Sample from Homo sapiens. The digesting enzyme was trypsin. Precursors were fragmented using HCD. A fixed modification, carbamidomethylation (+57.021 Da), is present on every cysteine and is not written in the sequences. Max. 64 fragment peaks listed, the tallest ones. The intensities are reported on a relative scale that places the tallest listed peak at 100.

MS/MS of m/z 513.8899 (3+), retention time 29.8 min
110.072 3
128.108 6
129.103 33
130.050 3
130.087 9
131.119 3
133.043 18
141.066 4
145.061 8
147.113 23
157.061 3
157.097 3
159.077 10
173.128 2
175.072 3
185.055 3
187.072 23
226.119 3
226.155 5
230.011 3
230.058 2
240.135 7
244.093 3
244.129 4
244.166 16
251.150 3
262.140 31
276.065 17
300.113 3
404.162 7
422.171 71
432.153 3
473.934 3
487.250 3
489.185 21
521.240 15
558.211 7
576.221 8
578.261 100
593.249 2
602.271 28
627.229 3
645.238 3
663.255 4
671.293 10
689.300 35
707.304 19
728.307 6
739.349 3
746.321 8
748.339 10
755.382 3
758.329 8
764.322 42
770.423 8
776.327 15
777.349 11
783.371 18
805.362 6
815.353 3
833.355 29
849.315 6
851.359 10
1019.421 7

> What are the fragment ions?
mz,ion
129.103,y1-H2O
130.087,y1-NH3
133.043,imm. C(cam)
145.061,internal-SG
147.113,y1
157.061,internal-SS-H2O
157.097,internal-GV
159.077,internal-GE-CO
175.072,internal-SS
187.072,internal-GE
244.093,internal-GEG
244.129,b4 2+
262.140,y2
276.065,internal-CD
404.162,y3-H2O
422.171,y3
432.153,internal-GVCD
487.250,b4
489.185,internal-CRGD
521.240,y4
578.261,y5
602.271,b5
671.293,b6-H2O
689.300,b6
707.304,y6
746.321,y7-H2O
748.339,a7
758.329,b7-H2O
764.322,y7
776.327,b7
805.362,a8
815.353,b8-H2O
833.355,b8
851.359,y8
1019.421,b10

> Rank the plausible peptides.
LCRGDSSGEGVCDK
Confidence: 0.99

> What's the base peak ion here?
The peak at m/z 578.261 is the ion y5, which here means the last 5 residues (GVCDK), charge 1+.

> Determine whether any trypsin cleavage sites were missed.
1, C-terminal to R3.

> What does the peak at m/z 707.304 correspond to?
m/z 707.304 represents y6, namely the last 6 residues (EGVCDK), charge 1+.